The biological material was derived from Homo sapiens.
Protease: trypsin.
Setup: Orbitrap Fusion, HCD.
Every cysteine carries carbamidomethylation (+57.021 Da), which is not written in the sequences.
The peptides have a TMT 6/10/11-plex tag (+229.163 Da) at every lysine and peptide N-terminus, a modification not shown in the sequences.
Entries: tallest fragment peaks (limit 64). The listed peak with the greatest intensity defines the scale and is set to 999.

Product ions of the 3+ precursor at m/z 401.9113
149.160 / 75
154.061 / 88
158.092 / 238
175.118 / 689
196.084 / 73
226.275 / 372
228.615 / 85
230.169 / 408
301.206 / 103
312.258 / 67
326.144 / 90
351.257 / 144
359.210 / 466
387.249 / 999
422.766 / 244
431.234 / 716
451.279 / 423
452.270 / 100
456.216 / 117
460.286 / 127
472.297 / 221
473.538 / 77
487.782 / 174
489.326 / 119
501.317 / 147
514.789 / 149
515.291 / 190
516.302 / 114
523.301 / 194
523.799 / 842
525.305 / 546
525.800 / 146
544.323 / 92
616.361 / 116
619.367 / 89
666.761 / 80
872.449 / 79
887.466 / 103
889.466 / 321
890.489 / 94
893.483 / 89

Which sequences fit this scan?
- AKDAGQR, 0.95

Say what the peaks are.
387.249 = b3(2+); 431.234 = y4; 175.118 = y1; 451.279 = b5(2+); 230.169 = intact tag; 422.766 = b4(2+); 158.092 = y1-17; 301.206 = b1